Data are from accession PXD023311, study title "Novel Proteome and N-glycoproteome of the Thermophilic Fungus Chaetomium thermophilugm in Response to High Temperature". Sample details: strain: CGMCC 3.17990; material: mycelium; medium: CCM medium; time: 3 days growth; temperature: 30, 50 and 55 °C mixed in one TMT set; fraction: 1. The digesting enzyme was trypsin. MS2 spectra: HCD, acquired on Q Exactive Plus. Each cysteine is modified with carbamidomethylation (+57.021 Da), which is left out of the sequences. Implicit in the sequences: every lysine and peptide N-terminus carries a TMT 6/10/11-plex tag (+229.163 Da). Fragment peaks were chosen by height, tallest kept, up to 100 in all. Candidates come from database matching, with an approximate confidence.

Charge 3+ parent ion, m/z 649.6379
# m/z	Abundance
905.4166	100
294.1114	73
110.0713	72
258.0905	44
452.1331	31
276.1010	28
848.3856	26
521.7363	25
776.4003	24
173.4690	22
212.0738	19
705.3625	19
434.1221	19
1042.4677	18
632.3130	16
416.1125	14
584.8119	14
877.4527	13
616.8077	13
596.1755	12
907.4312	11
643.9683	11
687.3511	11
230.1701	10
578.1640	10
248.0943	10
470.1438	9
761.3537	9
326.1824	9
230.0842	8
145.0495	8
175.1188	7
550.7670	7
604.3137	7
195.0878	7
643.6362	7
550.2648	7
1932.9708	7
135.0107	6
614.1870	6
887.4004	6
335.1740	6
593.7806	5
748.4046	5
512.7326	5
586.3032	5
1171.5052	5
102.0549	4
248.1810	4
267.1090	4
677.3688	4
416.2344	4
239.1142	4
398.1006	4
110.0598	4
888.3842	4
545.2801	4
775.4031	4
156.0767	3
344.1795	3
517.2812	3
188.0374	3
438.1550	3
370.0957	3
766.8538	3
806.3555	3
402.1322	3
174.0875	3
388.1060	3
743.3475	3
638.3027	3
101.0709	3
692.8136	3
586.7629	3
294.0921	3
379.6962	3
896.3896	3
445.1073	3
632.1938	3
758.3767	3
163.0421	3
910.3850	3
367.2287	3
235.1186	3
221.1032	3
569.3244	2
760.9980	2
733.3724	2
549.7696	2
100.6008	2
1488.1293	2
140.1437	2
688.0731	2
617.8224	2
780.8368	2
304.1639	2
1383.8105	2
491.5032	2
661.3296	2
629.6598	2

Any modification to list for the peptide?
Negative.

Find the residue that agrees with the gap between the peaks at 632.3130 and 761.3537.
Spacing 129.0407 -> glutamate (E), residue mass 129.0426.

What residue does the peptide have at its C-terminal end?
Arginine, R.

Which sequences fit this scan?
GETSTAEHGSESQQNR, 0.99

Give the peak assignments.
H immonium = 110.0713 | y7 = 848.3856 | y9 2+ = 521.7363 | b6 = 776.4003 | b5 = 705.3625 | y9 = 1042.4677 | y5 = 632.3130 | p-NH3 3+ = 643.9683 | b5-H2O = 687.3511 | whole tag = 230.1701 | y6 = 761.3537 | y1 = 175.1188 | b9 2+ M+1 = 550.7670 | b4 = 604.3137 | internal HG = 195.0878 | p-H2O 3+ = 643.6362 | b9 2+ = 550.2648 | y8-H2O = 887.4004 | b10 2+ = 593.7806 | a6 = 748.4046 | y9-H2O 2+ = 512.7326 | b4-H2O = 586.3032 | y10 = 1171.5052 | E immonium = 102.0549 | internal EH = 267.1090 | a5 = 677.3688 | b2 = 416.2344 | internal EH-CO = 239.1142 | y8-NH3 = 888.3842 | y4 = 545.2801 | b3 = 517.2812 | y6-H2O = 743.3475 | Q immonium = 101.0709 | b12-H2O 2+ = 692.8136